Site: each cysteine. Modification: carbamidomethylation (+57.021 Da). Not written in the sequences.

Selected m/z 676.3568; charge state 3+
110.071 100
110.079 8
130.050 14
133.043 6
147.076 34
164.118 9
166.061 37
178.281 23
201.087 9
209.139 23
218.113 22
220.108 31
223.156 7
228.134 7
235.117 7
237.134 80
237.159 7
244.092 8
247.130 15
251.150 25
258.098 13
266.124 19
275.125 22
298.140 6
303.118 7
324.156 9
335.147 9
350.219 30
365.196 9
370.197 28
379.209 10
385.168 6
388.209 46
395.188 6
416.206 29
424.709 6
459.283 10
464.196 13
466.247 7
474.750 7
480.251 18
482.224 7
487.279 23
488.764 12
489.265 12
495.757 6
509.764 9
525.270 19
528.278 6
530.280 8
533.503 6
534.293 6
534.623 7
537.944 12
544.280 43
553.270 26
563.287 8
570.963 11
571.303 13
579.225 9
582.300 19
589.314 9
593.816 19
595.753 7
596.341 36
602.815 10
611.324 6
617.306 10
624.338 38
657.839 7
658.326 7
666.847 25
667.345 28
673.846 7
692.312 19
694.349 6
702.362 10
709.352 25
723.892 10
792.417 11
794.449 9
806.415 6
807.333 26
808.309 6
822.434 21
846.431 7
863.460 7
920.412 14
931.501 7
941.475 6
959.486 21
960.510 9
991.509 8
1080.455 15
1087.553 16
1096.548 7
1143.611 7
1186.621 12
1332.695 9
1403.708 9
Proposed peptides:
1. VHIHHPPEASVQIHQVAQ, 99%
Explained intensity: 48% | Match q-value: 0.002 | Neutral mass: 2026.049 Da | Order taken from the database: V1-H2, P6-A9, S10-V11, H14-V16
Peak assignments: 110.071 H immonium, 237.134 b2, 388.209 int(HIH), 544.280 b10-H2O^2+, 624.338 b5, 596.341 a5, 147.076 y1, 350.219 b3, 667.345 b12^2+ isotope, 666.847 b12^2+, 487.279 b4, 209.139 a2, 218.113 y2, 593.816 b11-H2O^2+, 582.300 y5, 525.270 int(HIHH), 1087.553 b10-H2O, 130.050 y1-NH3, 1186.621 b11-H2O, 379.209 int(QIH), 602.815 b11^2+, 702.362 y13^2+, 459.283 a4, 509.764 b9^2+, 324.156 int(PPE), 1332.695 b12, 365.196 int(HQV), 201.087 y2-NH3, 1403.708 y13, 658.326 b12-NH3^2+, 657.839 b12-H2O^2+, 482.224 int(PPEAS), 806.415 y7-NH3, 298.140 int(PEA)

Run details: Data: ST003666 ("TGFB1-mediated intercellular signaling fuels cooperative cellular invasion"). The sample was prepared from Homo sapiens. Sample details: material: conditioned medium; strain: follower subpopulation. Cleavage enzyme: trypsin. Mass spectrometer: Thermo Orbitrap Fusion Lumos Tribrid. Fragmentation method: HCD.